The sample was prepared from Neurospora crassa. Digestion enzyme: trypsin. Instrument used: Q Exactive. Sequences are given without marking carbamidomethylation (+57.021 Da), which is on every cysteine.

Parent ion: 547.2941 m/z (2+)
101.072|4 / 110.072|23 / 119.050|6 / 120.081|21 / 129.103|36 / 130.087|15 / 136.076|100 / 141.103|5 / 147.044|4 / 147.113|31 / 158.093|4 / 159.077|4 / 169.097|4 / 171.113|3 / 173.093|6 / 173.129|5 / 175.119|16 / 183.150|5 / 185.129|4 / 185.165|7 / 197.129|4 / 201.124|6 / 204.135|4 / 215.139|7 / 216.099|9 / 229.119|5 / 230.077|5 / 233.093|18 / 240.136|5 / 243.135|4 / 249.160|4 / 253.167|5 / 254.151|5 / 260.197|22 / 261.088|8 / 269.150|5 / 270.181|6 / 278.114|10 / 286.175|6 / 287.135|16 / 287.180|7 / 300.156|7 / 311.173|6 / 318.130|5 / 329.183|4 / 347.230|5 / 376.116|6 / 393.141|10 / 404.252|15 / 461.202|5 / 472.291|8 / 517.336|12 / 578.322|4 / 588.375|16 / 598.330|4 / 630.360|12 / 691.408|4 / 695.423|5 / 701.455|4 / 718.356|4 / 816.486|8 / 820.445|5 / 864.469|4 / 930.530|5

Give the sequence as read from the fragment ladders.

Precursor neutral mass is 1092.574 Da (m/z 547.2941, charge state 2+).

Take water plus a proton (19.018) as the start and read the y series from the C-terminus:
y1 147.113: +128.095 = K
y2 260.197: +113.084 = L/I
y3 347.230: +87.033 = S
y4 404.252: +57.022 = G
y5 517.336: +113.084 = L/I
y6 588.375: +71.039 = A
y7 701.455: +113.080 = L/I
y8 816.486: +115.031 = D
y9 930.530: +114.044 = N
MH+ minus the last y ion: 163.05 = Y

b ladder as read from the N-terminus, with a proton (1.007) as the base:
b2 278.114: +277.107 = a gap, perhaps N + Y
b3 393.141: +115.027 = D

The matched peptide reads YNDLAIGSIK and has a calculated mass of 1092.582 Da. Telling L from I takes more than these masses.

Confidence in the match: 90%
Ions assigned: 147.113 [y1]; 260.197 [y2]; 347.230 [y3]; 404.252 [y4]; 517.336 [y5]; 588.375 [y6]; 701.455 [y7]; 816.486 [y8]; 930.530 [y9]; 278.114 [b2]; 393.141 [b3]; 129.103 [y1-H2O]; 130.087 [y1-NH3]; 286.175 [y6-NH3^2]; 261.088 [b2-NH3]; 376.116 [b3-NH3]; 171.113 [IG internal]; 173.129 [SI-CO internal]; 185.129 [LA internal]; 201.124 [SI internal]; 229.119 [DL internal]; 230.077 [ND internal]; 300.156 [DLA internal]; 329.183 [AIGS internal]; 136.076 [imm(Y)]